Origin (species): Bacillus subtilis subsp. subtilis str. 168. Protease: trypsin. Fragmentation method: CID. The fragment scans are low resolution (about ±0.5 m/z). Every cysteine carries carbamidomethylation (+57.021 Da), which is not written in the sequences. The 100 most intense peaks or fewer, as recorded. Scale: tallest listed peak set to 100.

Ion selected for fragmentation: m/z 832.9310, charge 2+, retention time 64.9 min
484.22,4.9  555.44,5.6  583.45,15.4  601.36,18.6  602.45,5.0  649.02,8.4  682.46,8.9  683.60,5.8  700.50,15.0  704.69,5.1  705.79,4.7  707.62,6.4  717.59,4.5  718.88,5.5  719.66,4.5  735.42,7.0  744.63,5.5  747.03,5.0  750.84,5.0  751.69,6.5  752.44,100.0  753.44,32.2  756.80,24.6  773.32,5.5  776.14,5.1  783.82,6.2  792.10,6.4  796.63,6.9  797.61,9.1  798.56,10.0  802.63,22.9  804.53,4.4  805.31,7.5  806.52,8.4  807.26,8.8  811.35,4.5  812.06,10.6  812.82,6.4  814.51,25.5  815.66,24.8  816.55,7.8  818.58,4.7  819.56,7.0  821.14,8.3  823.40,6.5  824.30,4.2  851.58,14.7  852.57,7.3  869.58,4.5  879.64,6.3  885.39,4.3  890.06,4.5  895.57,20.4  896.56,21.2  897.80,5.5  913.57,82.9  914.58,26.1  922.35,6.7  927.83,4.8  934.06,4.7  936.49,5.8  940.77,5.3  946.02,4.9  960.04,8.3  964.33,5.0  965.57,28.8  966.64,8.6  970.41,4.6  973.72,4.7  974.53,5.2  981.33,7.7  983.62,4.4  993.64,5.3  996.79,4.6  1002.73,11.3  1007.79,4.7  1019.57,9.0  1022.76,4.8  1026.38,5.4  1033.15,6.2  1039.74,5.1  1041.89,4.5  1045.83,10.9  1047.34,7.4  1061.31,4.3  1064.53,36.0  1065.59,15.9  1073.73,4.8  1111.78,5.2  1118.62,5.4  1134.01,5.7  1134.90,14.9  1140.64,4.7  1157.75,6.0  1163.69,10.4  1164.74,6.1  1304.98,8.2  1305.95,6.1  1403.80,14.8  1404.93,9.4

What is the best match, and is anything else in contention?
TETGLVVNVPFFVNE
Match confidence: 99%
Alternative assignments: none

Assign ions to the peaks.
[(752.44, "y6"), (851.58, "y7"), (965.57, "y8"), (1064.53, "y9"), (1163.69, "y10"), (601.36, "b6"), (700.50, "b7"), (814.51, "b8"), (913.57, "b9"), (1157.75, "b11"), (1403.80, "b13"), (735.42, "y6-NH3"), (484.22, "b5-H2O"), (583.45, "b6-H2O"), (682.46, "b7-H2O"), (895.57, "b9-H2O"), (896.56, "b9-NH3"), (993.64, "b10-NH3"), (1140.64, "b11-NH3"), (602.45, "b6 isotope"), (753.44, "y6 isotope"), (852.57, "y7 isotope"), (914.58, "b9 isotope"), (966.64, "y8 isotope"), (1065.59, "y9 isotope"), (1164.74, "y10 isotope"), (1404.93, "b13 isotope")]

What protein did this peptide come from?
Elongation factor P (efp, P49778), residues 154 to 168.

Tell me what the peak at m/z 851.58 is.
m/z: 851.58 | Ion: y7 | Description: the last 7 residues (VPFFVNE), charge 1+

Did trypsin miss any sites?
No site was missed.